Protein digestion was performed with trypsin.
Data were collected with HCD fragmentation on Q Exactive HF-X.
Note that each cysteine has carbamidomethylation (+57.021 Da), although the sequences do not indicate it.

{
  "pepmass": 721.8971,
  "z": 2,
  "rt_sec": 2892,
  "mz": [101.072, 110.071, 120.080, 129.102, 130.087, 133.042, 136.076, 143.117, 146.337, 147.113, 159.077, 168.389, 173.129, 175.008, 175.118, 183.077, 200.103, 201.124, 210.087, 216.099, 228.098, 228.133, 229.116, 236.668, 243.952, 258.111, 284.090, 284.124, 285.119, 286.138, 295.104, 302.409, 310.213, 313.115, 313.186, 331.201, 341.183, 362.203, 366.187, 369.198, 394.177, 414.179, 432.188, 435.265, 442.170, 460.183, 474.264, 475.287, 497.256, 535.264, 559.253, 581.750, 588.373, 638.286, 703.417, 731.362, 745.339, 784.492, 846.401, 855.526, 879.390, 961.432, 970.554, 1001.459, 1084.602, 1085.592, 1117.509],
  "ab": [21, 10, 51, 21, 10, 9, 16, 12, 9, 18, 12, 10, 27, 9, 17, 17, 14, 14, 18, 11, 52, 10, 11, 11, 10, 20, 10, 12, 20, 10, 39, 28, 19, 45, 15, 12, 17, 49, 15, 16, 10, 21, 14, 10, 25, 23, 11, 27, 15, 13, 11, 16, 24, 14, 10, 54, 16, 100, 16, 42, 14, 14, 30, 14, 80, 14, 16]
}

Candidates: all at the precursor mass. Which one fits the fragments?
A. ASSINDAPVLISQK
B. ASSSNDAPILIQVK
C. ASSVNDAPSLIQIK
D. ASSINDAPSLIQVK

The answer is A.

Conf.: 0.99
Marked peaks: immonium Q 101.072, y1-18 129.102, y1-17 130.087, y1 147.113, b2 159.077, b3-18 228.098, int DAP 284.124, int PVL 310.213, b4-18 341.183, y3 362.203, y4 475.287, y5 588.373, y7 784.492, y8 855.526, y9 970.554, y10 1084.602